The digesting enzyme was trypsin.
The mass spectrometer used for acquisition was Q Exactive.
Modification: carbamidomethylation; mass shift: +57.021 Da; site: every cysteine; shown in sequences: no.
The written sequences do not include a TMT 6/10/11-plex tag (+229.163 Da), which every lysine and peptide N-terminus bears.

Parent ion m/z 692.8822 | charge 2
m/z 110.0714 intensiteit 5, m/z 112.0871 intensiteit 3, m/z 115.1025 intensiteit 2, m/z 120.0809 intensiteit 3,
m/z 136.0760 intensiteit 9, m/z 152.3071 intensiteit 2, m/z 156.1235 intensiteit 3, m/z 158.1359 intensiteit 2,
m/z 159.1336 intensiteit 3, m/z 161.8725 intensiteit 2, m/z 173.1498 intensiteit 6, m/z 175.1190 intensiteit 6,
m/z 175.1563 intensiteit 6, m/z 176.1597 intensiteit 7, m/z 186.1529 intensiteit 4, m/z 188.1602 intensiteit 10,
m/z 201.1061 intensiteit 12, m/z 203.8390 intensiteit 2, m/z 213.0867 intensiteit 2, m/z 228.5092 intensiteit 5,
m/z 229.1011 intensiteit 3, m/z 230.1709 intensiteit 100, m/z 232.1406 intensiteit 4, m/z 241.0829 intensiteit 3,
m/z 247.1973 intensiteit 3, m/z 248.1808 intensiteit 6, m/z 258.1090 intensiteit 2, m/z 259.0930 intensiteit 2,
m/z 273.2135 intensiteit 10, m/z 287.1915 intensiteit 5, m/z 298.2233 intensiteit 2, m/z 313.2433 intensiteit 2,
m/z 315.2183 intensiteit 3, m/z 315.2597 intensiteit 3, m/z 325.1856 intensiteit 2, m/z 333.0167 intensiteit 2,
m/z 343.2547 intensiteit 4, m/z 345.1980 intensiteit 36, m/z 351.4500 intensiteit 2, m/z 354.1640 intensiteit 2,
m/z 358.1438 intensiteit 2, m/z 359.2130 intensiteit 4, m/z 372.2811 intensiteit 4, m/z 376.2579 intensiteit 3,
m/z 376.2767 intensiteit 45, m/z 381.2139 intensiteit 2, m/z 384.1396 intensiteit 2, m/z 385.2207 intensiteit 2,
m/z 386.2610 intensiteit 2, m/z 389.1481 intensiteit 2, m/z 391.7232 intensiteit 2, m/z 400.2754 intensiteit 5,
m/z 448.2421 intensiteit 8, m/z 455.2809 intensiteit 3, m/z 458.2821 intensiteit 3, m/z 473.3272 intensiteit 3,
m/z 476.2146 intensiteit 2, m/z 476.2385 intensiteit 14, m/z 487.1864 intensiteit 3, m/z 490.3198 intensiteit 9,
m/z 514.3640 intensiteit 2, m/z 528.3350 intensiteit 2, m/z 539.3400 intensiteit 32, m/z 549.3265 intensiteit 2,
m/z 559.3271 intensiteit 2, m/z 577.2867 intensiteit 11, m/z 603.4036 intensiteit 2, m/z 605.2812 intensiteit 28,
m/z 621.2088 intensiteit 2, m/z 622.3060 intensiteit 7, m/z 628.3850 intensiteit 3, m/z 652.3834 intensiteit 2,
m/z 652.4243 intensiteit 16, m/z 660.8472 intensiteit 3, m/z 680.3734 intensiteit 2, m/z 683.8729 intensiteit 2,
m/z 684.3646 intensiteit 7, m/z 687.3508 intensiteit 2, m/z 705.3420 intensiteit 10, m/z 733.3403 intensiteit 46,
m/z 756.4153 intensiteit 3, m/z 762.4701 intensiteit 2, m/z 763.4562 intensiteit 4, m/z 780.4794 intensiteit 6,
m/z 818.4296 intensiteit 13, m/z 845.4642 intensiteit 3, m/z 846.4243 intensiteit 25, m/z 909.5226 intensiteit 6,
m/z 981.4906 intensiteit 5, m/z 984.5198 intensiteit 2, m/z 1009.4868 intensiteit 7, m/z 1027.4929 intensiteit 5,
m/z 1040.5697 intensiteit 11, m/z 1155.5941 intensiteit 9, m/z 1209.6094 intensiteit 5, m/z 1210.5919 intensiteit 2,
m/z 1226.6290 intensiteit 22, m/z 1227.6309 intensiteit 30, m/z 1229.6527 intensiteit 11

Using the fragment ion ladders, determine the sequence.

The 2+ precursor ion, m/z 692.8822, has neutral mass 1383.750 Da.

y series read C-terminus first; origin at water plus a proton (19.018):
y1 376.2767: +357.2589 = K(+229.16)
y2 539.3400: +163.0633 = Y
y3 652.4243: +113.0843 = L/I
y4 780.4794: +128.0551 = Q
y5 909.5226: +129.0432 = E
y6 1040.5697: +131.0471 = M
Remaining mass between the last y ion and MH+: 344.19 = D with the terminal +229.16

b series, N-terminal residue first, counted from a proton (1.007):
b1 345.1980: +344.1907 = D with the terminal +229.16
b2 476.2385: +131.0405 = M
b3 605.2812: +129.0427 = E
b4 733.3403: +128.0591 = Q
b5 846.4243: +113.0840 = L/I
b6 1009.4868: +163.0625 = Y
MH+ minus water minus the last b ion: 357.26 = K(+229.16)

Matched to DMEQLYK, 1383.747 Da calc. Caveat: nothing in these steps tells L from I.

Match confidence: 99%
Explained peaks: whole tag 230.1709, b4 733.3403, y1 376.2767, b1 345.1980, y2 539.3400, b3 605.2812, b5 846.4243, y3 652.4243, b2 476.2385, a5 818.4296, y6 1040.5697, a3 577.2867, a4 705.3420, Imm-Y 136.0760, a2 448.2421, parent-NH3^2 684.3646, b6 1009.4868, y4 780.4794, y5 909.5226, a6 981.4906, y4-NH3 763.4562, parent-H2O^2 683.8729, internal EQ 258.1090, y4-H2O 762.4701, internal MEQ 389.1481